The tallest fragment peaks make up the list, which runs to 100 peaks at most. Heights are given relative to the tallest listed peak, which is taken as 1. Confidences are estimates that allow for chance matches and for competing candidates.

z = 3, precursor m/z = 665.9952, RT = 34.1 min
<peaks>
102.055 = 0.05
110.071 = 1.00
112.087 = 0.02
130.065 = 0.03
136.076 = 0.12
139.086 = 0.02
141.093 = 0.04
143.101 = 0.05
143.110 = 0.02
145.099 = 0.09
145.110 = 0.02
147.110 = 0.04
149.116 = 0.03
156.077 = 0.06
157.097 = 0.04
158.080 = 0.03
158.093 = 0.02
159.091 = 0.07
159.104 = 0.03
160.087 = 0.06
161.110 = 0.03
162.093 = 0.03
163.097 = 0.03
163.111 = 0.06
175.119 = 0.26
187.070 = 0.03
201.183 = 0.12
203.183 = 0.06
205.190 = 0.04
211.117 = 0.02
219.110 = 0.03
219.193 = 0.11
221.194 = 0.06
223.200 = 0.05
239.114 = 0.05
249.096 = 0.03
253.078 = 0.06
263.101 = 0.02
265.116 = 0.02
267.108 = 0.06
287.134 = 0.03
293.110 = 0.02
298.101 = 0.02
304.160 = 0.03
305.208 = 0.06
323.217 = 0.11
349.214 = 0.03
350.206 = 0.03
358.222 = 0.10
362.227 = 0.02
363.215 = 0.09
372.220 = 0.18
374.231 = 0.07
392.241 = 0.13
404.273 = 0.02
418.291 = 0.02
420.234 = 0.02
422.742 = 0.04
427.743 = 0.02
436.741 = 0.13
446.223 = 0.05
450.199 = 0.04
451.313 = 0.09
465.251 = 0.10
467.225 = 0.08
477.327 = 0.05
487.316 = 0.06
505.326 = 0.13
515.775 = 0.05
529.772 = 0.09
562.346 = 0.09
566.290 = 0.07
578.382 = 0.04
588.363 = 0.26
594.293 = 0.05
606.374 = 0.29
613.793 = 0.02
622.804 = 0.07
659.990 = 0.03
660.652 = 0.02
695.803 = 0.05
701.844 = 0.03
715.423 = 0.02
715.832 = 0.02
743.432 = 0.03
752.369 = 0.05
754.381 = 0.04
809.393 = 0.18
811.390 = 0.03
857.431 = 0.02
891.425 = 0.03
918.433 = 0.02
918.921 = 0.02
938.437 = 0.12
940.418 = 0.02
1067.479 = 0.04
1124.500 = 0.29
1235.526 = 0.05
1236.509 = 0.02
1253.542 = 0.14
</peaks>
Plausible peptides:
1. (itraq8)-SLTHEGEEGWVYER - firm, 99%
Elemental formula: C81[13C]7H130N23[15N]O29 | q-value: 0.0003 | Protein match: pyridoxal 5'-phosphate synthase (C7M84_014946, A0A3R7PCX9)
Peak labels: 110.071 = Imm-H, 606.374 = b3, 1124.500 = y9, 175.119 = y1, 588.363 = b3-H2O, 809.393 = y6, 372.220 = b4 2+, 1253.542 = y10, 436.741 = b5 2+, 392.241 = b1, 505.326 = b2, 938.437 = y7, 136.076 = Imm-Y, 465.251 = b6 2+, 529.772 = b7 2+, 363.215 = b4-H2O 2+, 467.225 = y3, 566.290 = y4, 159.091 = Imm-W, 622.804 = b9 2+, 267.108 = HE internal, 487.316 = b2-H2O, 695.803 = y11 2+, 239.114 = TH internal, 594.293 = b8 2+, 102.055 = Imm-E, 752.369 = y5, 1235.526 = y10-H2O, 477.327 = a2, 450.199 = y3-NH3, 1067.479 = y8, 578.382 = a3, 743.432 = b4, 659.990 = precursor-H2O 3+, 249.096 = HE-H2O internal, 287.134 = y2-NH3, 187.070 = EG internal, 304.160 = y2, 1236.509 = y10-NH3, 158.093 = y1-NH3, 293.110 = YE internal, 112.087 = Imm-R-NH3, 211.117 = TH-CO internal, 613.793 = b9-H2O 2+, 265.116 = YE-CO internal

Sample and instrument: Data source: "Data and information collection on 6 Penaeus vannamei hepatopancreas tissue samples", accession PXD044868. Sample source (organism): Penaeus vannamei. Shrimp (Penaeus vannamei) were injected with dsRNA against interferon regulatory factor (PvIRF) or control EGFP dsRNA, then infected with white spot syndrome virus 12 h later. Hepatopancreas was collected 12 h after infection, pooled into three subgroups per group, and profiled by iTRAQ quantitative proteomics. Recorded for this sample: material: hepatopancreas; treatment: white spot syndrome virus infection; time: 12 h post infection. Protease used: trypsin. Spectra were acquired on Q Exactive HF.